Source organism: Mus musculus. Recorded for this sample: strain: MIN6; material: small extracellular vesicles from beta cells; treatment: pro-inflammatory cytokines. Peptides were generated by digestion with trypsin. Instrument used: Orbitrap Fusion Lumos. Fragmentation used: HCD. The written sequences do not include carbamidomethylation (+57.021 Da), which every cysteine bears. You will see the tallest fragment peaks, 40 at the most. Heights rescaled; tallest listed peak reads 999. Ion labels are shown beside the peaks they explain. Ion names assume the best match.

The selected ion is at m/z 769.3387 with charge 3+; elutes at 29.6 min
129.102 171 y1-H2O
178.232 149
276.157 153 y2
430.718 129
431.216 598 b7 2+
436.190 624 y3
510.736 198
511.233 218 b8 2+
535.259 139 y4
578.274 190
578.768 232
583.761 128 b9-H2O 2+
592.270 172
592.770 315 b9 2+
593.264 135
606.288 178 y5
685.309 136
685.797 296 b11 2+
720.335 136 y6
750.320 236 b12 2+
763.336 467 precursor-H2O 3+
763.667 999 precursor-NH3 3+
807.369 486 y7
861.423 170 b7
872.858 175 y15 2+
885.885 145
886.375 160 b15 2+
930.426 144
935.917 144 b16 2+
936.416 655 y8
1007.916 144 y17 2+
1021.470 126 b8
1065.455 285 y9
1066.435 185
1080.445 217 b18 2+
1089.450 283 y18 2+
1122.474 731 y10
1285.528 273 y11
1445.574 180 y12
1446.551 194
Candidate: KYRNPSN(deam)CYGEESNAVCEK [possible]; else KYRN(deam)PSNCYGEESNAVCEK [unlikely]
Protein: Alpha-2-macroglobulin (A2M, Q7SIH1)
Residues: 271-289
Taxon: Bos taurus
Measured neutral mass: 2304.994 Da